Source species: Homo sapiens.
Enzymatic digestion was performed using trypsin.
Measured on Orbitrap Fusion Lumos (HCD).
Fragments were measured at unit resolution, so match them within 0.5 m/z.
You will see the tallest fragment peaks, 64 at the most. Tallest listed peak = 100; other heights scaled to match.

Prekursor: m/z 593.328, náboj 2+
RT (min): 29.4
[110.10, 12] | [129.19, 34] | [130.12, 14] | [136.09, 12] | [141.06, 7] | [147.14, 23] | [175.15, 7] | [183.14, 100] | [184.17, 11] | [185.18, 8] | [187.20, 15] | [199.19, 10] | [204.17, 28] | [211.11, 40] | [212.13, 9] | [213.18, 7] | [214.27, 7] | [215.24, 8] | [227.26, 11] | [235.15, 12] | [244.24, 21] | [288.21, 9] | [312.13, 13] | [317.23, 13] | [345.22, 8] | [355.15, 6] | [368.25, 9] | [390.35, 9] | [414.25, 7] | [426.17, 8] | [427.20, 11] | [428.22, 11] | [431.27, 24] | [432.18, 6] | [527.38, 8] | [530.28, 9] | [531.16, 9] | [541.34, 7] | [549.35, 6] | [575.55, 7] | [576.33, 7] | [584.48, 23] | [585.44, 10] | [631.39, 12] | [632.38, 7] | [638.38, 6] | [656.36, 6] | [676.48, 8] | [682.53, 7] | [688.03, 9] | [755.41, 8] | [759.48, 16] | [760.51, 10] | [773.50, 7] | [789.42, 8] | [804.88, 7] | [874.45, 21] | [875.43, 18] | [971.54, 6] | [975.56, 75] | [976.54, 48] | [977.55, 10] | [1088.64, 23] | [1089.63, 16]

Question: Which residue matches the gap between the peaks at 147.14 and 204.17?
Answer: The spacing of 57.03 matches glycine (G), whose residue mass is 57.02.

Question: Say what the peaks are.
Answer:
ion	m/z
y1 +K	147.14
y2 +G	204.17
y3 +L	317.23
y4 +N	431.27
y5 +V	530.28
y6 +T	631.39
y7 +Q	759.48
y8 +D	874.45
y9 +T	975.56
y10 +L	1088.64
b2 +PL	211.11
b3 +T	312.13
b4 +D	427.20
b6 +QT	656.36
b7 +V	755.41
y1-H2O	129.19
y2-NH3	187.20
y4-NH3	414.25
b6-H2O	638.38
a2	183.14
parent-H2O^2	584.48
y4+i	432.18
y7+i	760.51
y9+i	976.54
y10+i	1089.63

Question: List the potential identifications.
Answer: PLTDQTVNLGK
Match confidence: high, 99%